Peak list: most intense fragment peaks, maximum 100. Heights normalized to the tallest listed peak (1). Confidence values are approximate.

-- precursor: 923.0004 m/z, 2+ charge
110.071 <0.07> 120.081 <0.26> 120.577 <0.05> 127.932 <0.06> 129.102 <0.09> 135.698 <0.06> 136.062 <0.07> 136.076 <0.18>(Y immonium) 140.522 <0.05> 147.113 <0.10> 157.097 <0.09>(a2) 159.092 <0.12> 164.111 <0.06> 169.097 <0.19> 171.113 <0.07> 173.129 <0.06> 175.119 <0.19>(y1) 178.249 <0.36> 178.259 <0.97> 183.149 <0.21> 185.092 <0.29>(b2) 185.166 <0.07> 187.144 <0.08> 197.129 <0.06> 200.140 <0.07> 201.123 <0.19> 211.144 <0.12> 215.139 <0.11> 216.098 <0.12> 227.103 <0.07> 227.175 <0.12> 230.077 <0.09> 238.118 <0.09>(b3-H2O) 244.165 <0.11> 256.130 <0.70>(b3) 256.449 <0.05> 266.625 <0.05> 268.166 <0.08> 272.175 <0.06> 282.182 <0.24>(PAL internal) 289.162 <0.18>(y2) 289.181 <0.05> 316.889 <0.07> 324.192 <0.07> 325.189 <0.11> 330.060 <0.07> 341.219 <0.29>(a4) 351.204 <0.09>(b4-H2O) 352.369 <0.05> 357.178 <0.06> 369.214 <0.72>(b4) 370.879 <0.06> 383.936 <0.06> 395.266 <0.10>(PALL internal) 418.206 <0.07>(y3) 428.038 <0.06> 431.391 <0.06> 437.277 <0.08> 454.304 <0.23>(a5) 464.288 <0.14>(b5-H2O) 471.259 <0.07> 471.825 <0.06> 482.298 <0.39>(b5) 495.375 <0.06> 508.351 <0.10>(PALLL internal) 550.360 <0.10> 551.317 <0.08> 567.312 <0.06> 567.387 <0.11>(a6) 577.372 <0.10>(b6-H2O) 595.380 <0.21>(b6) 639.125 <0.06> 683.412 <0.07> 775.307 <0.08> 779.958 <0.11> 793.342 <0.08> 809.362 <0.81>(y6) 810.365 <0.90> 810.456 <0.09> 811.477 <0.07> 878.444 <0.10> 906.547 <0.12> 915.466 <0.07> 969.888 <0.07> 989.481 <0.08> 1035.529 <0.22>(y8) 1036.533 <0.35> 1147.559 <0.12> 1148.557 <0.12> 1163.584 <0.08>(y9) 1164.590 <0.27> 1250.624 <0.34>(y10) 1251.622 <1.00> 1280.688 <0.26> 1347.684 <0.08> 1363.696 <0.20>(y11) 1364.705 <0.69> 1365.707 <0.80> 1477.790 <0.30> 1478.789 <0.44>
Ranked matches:
1) SPALLLSQLLPYMENR: secure, 99%
PTMs: none | Chemical formula: C83H137N21O24S | Explained intensity: 34% | Bond coverage: 11 of 15 | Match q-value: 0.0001 | Stretches of unproven order: S1-P2, P11-M13

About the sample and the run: Species: Homo sapiens. Experimental condition: material: cell lysate affinity pull-down; extract: anti-HA pull-down. Enzyme: trypsin. The mass spectrometer used was Orbitrap Fusion Lumos, with HCD as the fragmentation method.